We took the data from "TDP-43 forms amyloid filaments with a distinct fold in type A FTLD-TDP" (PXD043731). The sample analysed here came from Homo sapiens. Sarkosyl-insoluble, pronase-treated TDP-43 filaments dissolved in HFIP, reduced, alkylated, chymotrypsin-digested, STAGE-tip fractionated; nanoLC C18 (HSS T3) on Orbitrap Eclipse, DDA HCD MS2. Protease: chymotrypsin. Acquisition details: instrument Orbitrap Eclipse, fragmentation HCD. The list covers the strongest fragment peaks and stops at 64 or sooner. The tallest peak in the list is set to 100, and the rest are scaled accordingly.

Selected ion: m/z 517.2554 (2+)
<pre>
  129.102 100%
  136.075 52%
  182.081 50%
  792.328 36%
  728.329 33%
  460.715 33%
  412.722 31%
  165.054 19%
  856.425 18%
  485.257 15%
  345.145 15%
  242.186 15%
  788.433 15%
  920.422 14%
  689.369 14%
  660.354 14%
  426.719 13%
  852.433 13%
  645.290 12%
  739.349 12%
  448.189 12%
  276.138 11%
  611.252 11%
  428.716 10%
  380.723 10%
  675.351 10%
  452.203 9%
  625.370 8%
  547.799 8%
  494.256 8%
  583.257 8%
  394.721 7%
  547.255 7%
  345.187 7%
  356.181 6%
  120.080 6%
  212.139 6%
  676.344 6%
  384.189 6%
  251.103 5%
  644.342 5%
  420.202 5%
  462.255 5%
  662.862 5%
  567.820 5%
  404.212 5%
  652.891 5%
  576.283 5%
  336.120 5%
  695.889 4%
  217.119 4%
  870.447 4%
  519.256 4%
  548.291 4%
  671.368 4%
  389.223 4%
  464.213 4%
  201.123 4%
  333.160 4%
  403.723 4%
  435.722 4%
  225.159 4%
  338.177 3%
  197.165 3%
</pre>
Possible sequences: {"LKM[+15.9949]KGDYY": 0.98}
Modifications: oxidation on M3 | Elemental formula: C47H72N10O14S | Mass error: +1.2 ppm | Explained intensity: 52% | Observed mass: 1032.496 Da
Fragment matches:
- 136.075: Imm-Y
- 182.081: y1
- 792.328: y6
- 728.329: y6-64
- 460.715: y7(2+)
- 856.425: y7-64
- 485.257: precursor-64(2+)
- 345.145: y2
- 242.186: b2
- 788.433: b7-64
- 920.422: y7
- 689.369: b6
- 426.719: b7(2+)
- 852.433: b7
- 645.290: y5
- 448.189: int(M[+15.9949]KGD)
- 428.716: y7-64(2+)
- 452.203: y7-17(2+)
- 625.370: b6-64
- 345.187: b6(2+)
- 336.120: int(GDY)
- 389.223: b3
- 464.213: int(KGDY)
- 333.160: int(M[+15.9949]KG)
- 225.159: b2-17